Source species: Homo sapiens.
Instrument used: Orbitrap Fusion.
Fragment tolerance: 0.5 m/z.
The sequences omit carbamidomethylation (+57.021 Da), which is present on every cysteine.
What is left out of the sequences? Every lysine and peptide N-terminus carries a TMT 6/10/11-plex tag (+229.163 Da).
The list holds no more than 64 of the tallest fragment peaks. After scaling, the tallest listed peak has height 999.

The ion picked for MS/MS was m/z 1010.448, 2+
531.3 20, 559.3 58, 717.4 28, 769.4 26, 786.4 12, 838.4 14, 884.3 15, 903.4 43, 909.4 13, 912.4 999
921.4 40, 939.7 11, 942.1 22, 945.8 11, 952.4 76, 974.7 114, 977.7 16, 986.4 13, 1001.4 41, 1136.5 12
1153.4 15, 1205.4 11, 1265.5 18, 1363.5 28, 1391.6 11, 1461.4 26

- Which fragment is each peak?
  [(559.3, "b3"), (717.4, "y6"), (769.4, "b5"), (786.4, "y7-H3PO4"), (838.4, "b6-H3PO4"), (986.4, "y9-H3PO4"), (1001.4, "precursor-H2O++"), (1136.5, "b8"), (1153.4, "y10-H3PO4"), (1205.4, "b9-H3PO4"), (1363.5, "y12-H3PO4"), (1391.6, "b11-H3PO4"), (1461.4, "y12")]

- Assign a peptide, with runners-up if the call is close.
  VTEPIS[+79.9663]AES[+79.9663]GEQVER - near certain

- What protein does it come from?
  Apolipoprotein L1 (APOL1, O14791), residues 306 to 320.

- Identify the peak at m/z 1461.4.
  m/z 1461.4 is labelled y12, which refers to the last 12 residues (PISAESGEQVER), charge 1+.